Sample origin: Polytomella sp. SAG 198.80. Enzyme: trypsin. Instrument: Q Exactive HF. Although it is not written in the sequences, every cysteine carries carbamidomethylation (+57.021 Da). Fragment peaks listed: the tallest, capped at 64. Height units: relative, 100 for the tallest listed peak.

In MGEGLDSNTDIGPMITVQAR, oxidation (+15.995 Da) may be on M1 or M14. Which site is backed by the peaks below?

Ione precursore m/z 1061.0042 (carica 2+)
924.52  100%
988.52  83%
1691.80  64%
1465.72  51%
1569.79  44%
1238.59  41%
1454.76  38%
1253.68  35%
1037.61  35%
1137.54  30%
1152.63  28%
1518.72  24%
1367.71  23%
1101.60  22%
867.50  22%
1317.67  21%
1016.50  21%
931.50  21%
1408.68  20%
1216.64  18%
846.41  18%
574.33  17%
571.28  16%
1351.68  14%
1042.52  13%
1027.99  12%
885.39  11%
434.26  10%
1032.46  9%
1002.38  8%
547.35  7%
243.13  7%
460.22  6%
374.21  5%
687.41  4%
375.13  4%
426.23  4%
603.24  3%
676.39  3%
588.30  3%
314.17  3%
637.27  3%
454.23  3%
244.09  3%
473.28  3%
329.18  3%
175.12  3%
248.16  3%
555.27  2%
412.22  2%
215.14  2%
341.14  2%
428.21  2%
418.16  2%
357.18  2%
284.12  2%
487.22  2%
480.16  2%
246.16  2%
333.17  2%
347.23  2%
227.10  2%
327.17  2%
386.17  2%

Localization to M14 is in line with y9 at 988.52, y10 at 1101.60 and y12 at 1317.67; localization to M1 is not. The modification resides on M14; written in full, MGEGLDSNTDIGPM[+15.9949]ITVQAR.

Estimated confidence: 99%
Peak identities: {"175.12": "y1", "244.09": "internal-GEG", "246.16": "y2", "329.18": "internal-TVQ", "357.18": "internal-GEGL", "374.21": "y3", "375.13": "b4", "473.28": "y4", "574.33": "y5", "603.24": "b6", "687.41": "y6", "867.50": "y8-CH4SO", "924.52": "y9-CH4SO", "931.50": "y8", "988.52": "y9", "1002.38": "b10-H2O", "1037.61": "y10-CH4SO", "1101.60": "y10", "1152.63": "y11-CH4SO", "1216.64": "y11", "1253.68": "y12-CH4SO", "1317.67": "y12", "1454.76": "y14-CH4SO", "1569.79": "y15-CH4SO"}